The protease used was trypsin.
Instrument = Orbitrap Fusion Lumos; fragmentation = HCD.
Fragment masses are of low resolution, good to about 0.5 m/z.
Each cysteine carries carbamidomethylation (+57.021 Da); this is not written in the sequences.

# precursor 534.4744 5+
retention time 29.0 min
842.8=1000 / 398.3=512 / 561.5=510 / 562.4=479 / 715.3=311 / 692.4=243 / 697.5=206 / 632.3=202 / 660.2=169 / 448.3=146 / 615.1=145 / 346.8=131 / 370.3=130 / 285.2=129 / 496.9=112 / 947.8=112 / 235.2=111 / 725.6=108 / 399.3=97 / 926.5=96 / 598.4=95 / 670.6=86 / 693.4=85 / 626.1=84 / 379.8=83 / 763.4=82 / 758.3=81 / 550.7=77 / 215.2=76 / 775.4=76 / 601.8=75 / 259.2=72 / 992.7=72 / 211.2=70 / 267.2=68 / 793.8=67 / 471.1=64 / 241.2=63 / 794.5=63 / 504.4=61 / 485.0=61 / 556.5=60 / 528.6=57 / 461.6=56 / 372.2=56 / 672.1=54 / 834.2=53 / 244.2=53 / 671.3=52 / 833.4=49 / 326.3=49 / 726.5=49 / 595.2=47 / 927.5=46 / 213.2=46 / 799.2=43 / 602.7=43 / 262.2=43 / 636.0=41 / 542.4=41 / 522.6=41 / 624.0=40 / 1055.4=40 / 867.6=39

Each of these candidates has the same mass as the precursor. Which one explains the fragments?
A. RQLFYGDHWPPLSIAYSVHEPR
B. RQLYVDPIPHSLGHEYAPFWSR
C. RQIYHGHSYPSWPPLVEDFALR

B fits best. In terms of matched b and y ions, the counts are 7 for A, 22 for B and 8 for C.

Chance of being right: 99%
Marked peaks: y(2)-H2O = 244.2; y(2) = 262.2; b(2)-H2O = 267.2; b(2) = 285.2; y(5)++ = 346.8; a(3) = 370.3; b(3) = 398.3; b(3) isotope = 399.3; y(3) = 448.3; b(4) = 561.5; y(16)+++ = 632.3; y(17)+++ = 670.6; y(5) = 692.4; y(5) isotope = 693.4; y(12)++ = 725.6; y(6) = 763.4; b(6) = 775.4; y(13)++ = 793.8; y(14)++ = 842.8; y(7) = 926.5; y(7) isotope = 927.5; y(16)++ = 947.8; y(8) = 1055.4